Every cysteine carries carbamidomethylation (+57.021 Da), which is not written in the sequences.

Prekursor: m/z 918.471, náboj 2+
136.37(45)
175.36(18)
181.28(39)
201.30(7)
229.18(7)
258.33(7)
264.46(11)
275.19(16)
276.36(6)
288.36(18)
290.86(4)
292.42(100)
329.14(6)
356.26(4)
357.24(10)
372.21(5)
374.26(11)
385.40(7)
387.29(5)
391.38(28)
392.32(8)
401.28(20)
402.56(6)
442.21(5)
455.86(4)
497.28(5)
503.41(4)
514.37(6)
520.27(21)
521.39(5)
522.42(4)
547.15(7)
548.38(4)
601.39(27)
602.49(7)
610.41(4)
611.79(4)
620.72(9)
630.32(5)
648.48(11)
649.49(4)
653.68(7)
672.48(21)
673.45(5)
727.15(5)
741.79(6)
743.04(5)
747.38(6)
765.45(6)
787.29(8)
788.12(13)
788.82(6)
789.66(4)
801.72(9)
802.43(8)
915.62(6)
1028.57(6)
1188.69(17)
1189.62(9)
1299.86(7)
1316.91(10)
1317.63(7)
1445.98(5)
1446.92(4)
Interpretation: YQVEQCINEASIIIR
How sure: 99%
Theoretical neutral mass: 1834.9247 Da; From protein: Spermatid perinuclear RNA-binding protein (Strbp, Q91WM1); Species: Mus musculus; Measured neutral mass: 1834.927 Da; Order not shown by the fragments: Y1-Q2, C6-I7
Peak identities: 175.36 is y_1, 264.46 is a_2, 275.19 is b_2-NH3, 288.36 is y_2, 292.42 is b_2, 374.26 is b_3-NH3, 391.38 is b_3, 392.32 is b_3 M+1, 401.28 is y_3 or y_7++, 503.41 is b_4-NH3, 514.37 is y_4, 520.27 is b_4, 521.39 is b_4 M+1, 601.39 is y_5, 602.49 is y_5 M+1, 630.32 is b_5-H2O, 648.48 is b_5, 649.49 is b_5 M+1, 672.48 is y_6, 673.45 is y_6 M+1, 801.72 is y_7, 915.62 is y_8, 1188.69 is y_10, 1189.62 is y_10 M+1, 1299.86 is y_11-NH3, 1316.91 is y_11, 1445.98 is y_12, 1446.92 is y_12 M+1

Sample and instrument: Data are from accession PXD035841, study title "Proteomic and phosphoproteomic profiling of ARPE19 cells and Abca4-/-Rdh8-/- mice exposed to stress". The study's record names Homo sapiens and Mus musculus. Sample conditions: genotype: Abca4-/-Rdh8-/- double knockout; material: retina. Proteolysis was carried out with trypsin. Peptides were fragmented with HCD and the spectra were recorded on Orbitrap Fusion Lumos. The fragment scans are low resolution (about ±0.5 m/z).